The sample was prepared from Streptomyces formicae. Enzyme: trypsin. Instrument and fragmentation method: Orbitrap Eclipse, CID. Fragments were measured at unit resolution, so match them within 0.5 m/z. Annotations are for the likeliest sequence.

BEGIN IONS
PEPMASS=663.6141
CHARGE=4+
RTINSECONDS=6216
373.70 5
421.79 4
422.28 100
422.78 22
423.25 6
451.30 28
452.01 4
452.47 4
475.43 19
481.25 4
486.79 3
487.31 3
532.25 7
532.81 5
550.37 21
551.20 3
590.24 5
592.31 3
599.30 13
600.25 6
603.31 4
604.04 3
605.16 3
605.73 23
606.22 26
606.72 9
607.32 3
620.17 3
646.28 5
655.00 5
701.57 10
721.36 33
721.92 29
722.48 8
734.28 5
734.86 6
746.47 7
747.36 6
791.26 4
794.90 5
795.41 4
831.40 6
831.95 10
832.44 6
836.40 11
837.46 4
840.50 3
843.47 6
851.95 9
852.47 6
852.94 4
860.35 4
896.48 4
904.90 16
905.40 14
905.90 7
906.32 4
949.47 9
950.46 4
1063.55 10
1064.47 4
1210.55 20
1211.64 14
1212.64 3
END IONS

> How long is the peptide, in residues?
A total of 17 residues.

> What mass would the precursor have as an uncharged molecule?
2650.427 Da, where the mass equals 4 times (m/z − 1.00728).

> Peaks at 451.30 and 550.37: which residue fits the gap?
Between the peaks lies a gap of 99.07, matching valine (V), for which the residue mass is 99.07.

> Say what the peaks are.
y4++ 373.70
y5++ 422.28
y1 451.30
b5++ 475.43
y6++ 486.79
y2 550.37
y2 13C 551.20
y10++ 721.36
y4 746.47
y11++ 794.90
b4 836.40
b4 13C 837.46
b11++ 840.50
y12++ 851.95
b12++ 904.90
b5 949.47
b5 13C 950.46
b6 1063.55
b6 13C 1064.47
b7 1210.55
b7 13C 1211.64

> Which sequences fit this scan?
[+304.2071]-TDEWINFPWSVEPPVVK[+304.2071]
Est. probability: 0.99

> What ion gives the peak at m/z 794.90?
For m/z 794.90, the assignment is y11++: the last 11 residues (FPWSVEPPVVK), charge 2+.